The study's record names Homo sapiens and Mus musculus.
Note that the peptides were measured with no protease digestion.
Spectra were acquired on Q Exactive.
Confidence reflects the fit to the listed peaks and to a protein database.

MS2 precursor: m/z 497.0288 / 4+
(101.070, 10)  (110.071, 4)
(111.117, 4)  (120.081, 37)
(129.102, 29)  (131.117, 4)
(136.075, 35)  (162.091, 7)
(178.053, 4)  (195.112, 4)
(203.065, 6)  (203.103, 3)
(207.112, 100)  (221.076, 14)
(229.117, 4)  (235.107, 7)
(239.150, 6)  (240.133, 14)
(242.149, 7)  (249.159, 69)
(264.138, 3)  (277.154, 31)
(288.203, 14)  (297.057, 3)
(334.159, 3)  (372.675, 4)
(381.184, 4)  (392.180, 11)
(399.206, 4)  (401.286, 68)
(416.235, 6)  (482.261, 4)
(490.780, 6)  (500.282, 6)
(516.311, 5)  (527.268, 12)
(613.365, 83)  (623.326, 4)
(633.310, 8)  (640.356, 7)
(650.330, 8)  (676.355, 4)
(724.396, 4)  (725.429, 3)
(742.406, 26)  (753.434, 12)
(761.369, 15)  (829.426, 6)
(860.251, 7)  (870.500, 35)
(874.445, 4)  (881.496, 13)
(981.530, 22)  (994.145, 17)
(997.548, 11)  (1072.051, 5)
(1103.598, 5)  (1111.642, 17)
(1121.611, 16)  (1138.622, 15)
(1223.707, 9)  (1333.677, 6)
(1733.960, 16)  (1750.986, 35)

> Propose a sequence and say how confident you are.
SFQRNQLLQKEPDLRL (confidence 0.99)

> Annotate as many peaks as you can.
288.203 [y2], 401.286 [y3], 516.311 [y4], 613.365 [y5], 742.406 [y6], 870.500 [y7], 1111.642 [y9], 1750.986 [y14], 235.107 [b2], 633.310 [b5], 761.369 [b6], 381.184 [b6 2+], 874.445 [b7], 724.396 [y6-H2O], 981.530 [y8-NH3], 490.780 [y8-H2O 2+], 1733.960 [y14-NH3], 372.675 [b6-NH3 2+], 207.112 [a2], 229.117 [int DL], 242.149 [int QL], 399.206 [int QRN], 527.268 [int QRNQ], 101.070 [immonium Q], 120.081 [immonium F]

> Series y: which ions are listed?
y2, y3, y4, y5, y6, y7, y9 and y14.

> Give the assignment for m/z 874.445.
m/z 874.445: b7, the first 7 residues (SFQRNQL), charge 1+.

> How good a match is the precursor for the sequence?
The calculated m/z is 497.0286, so the error is +0.3 ppm.

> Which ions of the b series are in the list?
b2, b5, b6 and b7.